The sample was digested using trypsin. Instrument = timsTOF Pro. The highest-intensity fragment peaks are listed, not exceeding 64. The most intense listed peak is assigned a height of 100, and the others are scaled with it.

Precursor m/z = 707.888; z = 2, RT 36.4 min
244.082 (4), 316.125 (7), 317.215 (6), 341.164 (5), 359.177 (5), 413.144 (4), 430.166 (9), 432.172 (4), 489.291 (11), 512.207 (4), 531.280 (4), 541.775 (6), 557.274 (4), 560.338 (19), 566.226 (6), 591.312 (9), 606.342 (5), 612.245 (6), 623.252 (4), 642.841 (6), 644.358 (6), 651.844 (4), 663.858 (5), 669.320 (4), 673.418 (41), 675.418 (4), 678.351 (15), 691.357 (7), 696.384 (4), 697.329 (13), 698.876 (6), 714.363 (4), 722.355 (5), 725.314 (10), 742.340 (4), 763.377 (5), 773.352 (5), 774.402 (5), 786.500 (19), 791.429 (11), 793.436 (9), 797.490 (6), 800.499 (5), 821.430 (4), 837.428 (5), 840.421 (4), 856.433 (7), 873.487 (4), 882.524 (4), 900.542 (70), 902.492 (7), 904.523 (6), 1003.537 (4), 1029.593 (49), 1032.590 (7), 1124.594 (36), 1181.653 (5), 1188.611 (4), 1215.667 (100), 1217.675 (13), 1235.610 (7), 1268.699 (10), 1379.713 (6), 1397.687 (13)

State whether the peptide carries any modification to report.
No, none to report.

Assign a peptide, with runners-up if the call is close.
#1 AQWENLLATAGLK 99%

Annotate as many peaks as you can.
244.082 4 ?
316.125 7 internal-WE
317.215 6 y3
341.164 5 ?
359.177 5 ?
413.144 4 ?
430.166 9 internal-WEN
432.172 4 ?
489.291 11 y5
512.207 4 ?
531.280 4 ?
541.775 6 ?
557.274 4 ?
560.338 19 y6
566.226 6 ?
591.312 9 ?
606.342 5 ?
612.245 6 b5-NH3
623.252 4 ?
642.841 6 ?
644.358 6 ?
651.844 4 ?
663.858 5 y12-NH3++
669.320 4 ?
673.418 41 y7
675.418 4 ?
678.351 15 ?
691.357 7 ?
696.384 4 ?
697.329 13 ?
698.876 6 p-H2O++
714.363 4 ?
722.355 5 ?
725.314 10 b6-NH3
742.340 4 b6
763.377 5 ?
773.352 5 ?
774.402 5 ?
786.500 19 y8
791.429 11 ?
793.436 9 ?
797.490 6 ?
800.499 5 ?
821.430 4 ?
837.428 5 b7-H2O
840.421 4 ?
856.433 7 ?
873.487 4 ?
882.524 4 y9-H2O
900.542 70 y9
902.492 7 ?
904.523 6 ?
1003.537 4 ?
1029.593 49 y10
1032.590 7 ?
1124.594 36 ?
1181.653 5 ?
1188.611 4 ?
1215.667 100 y11
1217.675 13 ?
1235.610 7 ?
1268.699 10 ?
1379.713 6 ?
1397.687 13 ?
Another precursor seems to contribute: YQYGILFAVADR, 2+, precursor 708.36. Ions: 512.207 = b4; 531.280 = y5; 678.351 = y6; 791.429 = y7; 1124.594 = y10